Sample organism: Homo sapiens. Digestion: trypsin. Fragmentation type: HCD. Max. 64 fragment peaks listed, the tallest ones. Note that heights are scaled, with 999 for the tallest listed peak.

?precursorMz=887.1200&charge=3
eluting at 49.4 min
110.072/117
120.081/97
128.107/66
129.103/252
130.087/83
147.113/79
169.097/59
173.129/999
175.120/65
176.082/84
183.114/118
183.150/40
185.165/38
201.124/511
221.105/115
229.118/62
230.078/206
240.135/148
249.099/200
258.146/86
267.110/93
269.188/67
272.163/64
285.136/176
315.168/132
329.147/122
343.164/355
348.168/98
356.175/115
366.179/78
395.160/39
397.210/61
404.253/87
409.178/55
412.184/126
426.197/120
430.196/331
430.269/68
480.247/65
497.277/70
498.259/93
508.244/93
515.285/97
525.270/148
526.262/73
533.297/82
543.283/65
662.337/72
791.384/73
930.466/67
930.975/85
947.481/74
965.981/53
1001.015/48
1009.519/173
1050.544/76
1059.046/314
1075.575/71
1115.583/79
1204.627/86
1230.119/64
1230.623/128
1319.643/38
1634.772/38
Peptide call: TVNDIVSALLNAEDEKREEEKEK, 99%
Mods: none
Chemical formula: C111H187N31O44
Calculated mass: 2658.3348 Da
Mass error: +1.3 ppm
Matched intensity: 69%
Bonds covered: 16 of 22
Measured neutral mass: 2658.338 Da
Peaks accounted for:
110.072/117 unknown
120.081/97 unknown
128.107/66 unknown
129.103/252 y(1)-18
130.087/83 y(1)-17
147.113/79 y(1)
169.097/59 unknown
173.129/999 a(2)
175.120/65 unknown
176.082/84 unknown
183.114/118 b(2)-18
183.150/40 unknown
185.165/38 unknown
201.124/511 b(2)
221.105/115 unknown
229.118/62 int DI
230.078/206 int ND
240.135/148 unknown
249.099/200 unknown
258.146/86 y(2)-18
267.110/93 unknown
269.188/67 unknown
272.163/64 int SAL
285.136/176 unknown
315.168/132 b(3)
329.147/122 int VND
343.164/355 int NDI
348.168/98 unknown
356.175/115 unknown
366.179/78 unknown
395.160/39 unknown
397.210/61 unknown
404.253/87 y(3)
409.178/55 unknown
412.184/126 b(4)-18
426.197/120 unknown
430.196/331 b(4)
430.269/68 unknown
480.247/65 unknown
497.277/70 unknown
498.259/93 unknown
508.244/93 unknown
515.285/97 y(4)-18
525.270/148 b(5)-18
526.262/73 unknown
533.297/82 y(4)
543.283/65 b(5)
662.337/72 y(5)
791.384/73 y(6)
930.466/67 y(15)^2+
930.975/85 y(15)^2+ isotope
947.481/74 y(7)
965.981/53 y(16)^2+
1001.015/48 unknown
1009.519/173 y(17)^2+
1050.544/76 y(18)-17^2+
1059.046/314 y(18)^2+
1075.575/71 y(8)
1115.583/79 y(19)^2+
1204.627/86 y(9)
1230.119/64 y(21)^2+
1230.623/128 y(21)^2+ isotope
1319.643/38 y(10)
1634.772/38 unknown